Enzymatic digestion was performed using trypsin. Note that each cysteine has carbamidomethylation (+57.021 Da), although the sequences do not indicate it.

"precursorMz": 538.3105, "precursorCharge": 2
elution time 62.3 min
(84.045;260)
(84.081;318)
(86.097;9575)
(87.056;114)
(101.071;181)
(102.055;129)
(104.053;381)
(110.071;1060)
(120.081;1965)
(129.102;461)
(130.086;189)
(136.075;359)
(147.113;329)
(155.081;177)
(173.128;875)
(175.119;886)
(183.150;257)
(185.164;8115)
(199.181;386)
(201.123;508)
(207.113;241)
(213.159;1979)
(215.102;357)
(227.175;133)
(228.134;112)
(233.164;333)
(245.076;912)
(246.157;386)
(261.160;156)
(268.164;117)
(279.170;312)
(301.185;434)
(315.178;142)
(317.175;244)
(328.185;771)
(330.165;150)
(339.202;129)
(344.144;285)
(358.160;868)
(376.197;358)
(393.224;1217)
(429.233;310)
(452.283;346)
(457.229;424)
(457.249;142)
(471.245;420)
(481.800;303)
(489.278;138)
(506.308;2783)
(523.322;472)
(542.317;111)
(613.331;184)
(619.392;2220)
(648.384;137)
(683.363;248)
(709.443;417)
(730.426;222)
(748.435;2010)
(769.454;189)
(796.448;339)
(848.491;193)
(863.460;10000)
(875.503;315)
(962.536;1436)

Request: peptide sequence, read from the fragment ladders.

The uncharged mass of the precursor at m/z 538.3105 (2+) is 1074.606 Da.

y ions: C-terminus first, starting mass water plus a proton (19.018):
y1 175.119: +156.101 = R
y2 246.157: +71.038 = A
y3 393.224: +147.067 = F
y4 506.308: +113.084 = L/I
y5 619.392: +113.084 = L/I
y6 748.435: +129.043 = E
y7 863.460: +115.025 = D
y8 962.536: +99.076 = V
From the last y ion to the intact peptide (MH+): 113.08 = L/I

From a start of one proton (1.007), the b ions read from the N-terminal end:
b2 213.159: +212.152 = a gap, perhaps L/I + V
b3 328.185: +115.026 = D
b4 457.229: +129.044 = E

For the matched peptide, LVDEILFAR, the calculated mass is 1074.607 Da. The mass differences alone cannot distinguish L from I.

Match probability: 0.99
Fragment ions:
* 84.05 = E-H2O immonium
* 86.10 = L/I immonium
* 102.06 = E immonium
* 120.08 = F immonium
* 175.12 = y1
* 185.16 = a2
* 199.18 = int IL-CO
* 213.16 = b2
* 215.10 = int VD
* 227.18 = int IL
* 233.16 = int LF-CO
* 245.08 = int DE
* 246.16 = y2
* 261.16 = int LF
* 328.19 = b3
* 344.14 = int VDE
* 358.16 = int DEI
* 376.20 = y3-NH3
* 393.22 = y3
* 429.23 = a4
* 457.23 = b4
* 471.25 = int DEIL
* 489.28 = y4-NH3
* 506.31 = y4
* 619.39 = y5
* 730.43 = y6-H2O
* 748.44 = y6
* 863.46 = y7
* 962.54 = y8